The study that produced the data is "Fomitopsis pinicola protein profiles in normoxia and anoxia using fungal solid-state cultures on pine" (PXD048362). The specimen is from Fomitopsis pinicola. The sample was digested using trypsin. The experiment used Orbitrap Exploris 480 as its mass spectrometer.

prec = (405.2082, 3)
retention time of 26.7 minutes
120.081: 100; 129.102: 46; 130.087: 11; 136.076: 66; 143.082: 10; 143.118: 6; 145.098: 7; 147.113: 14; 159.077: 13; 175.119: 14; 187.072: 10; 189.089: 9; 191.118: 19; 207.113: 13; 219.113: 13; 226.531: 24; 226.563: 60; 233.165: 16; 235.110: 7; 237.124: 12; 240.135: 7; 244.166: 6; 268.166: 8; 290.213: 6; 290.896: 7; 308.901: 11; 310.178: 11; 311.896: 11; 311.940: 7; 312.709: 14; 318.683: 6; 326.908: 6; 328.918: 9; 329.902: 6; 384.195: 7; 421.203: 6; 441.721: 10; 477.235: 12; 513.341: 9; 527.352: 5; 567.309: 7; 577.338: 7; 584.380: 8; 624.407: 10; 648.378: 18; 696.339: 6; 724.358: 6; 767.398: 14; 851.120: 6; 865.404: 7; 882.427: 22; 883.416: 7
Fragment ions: 147.113: y1; 310.178: y2; 767.398: y6; 882.427: y7; 441.721: y7++; 477.235: y8++; 129.102: y1-H2O; 130.087: y1-NH3; 865.404: y7-NH3; 233.165: a2; 159.077: int AD-CO; 187.072: int AD; 191.118: int FA-CO; 219.113: int FA; 120.081: immonium F; 136.076: immonium Y
Potential peptides: {"LFADAEKEYK": "99%"}
Mods: none | Elemental formula: C56H84N12O18 | Precursor error: +0.1 ppm | Matched intensity: 51% | Bond coverage: 5 of 9 | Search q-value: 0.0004 | Precursor neutral mass: 1212.603 Da | Order not fixed by the main ion series: L1-F2, A5-E8